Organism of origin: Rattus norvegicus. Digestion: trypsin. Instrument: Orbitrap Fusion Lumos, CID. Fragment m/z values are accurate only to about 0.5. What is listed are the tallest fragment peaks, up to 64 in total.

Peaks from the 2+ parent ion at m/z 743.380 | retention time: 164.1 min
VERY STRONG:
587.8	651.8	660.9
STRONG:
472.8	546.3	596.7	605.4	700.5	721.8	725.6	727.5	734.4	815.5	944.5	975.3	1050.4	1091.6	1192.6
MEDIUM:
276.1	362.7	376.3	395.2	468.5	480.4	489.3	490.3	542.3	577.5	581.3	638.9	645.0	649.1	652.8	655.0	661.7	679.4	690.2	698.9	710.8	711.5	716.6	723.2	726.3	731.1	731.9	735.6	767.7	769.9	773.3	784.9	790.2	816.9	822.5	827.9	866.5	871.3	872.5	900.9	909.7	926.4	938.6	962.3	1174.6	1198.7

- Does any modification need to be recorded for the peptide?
  Yes, this peptide has a TMT 6/10/11-plex tag on the N-terminus.

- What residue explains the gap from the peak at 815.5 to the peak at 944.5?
  They sit 129.0 apart, and that matches glutamate (E) (residue mass 129.0).

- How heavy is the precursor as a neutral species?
  1484.745 Da, found by subtracting 1.00728 from the m/z and multiplying the difference by 2.

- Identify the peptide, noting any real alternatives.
  [TMT6plex]-HLTYAEFTQF (prob. 0.99)

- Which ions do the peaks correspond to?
  y2-H2O	276.1
y3	395.2
b6(2+)	472.8
b2	480.4
y4	542.3
b7(2+)	546.3
b3	581.3
b9(2+)	660.9
a4	716.6
b4-H2O	726.3
precursor-H2O(2+)	734.4
b5	815.5
b6	944.5
b7	1091.6
b8-H2O	1174.6
b8	1192.6

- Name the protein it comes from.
  Electrogenic aspartate/glutamate antiporter SLC25A13, mitochondrial (Slc25a13, F1LZW6), residues 145 to 154.

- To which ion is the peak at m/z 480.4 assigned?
  It is b2 at m/z 480.4: the first 2 residues (HL), charge 1+.

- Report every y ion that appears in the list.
  y3 and y4.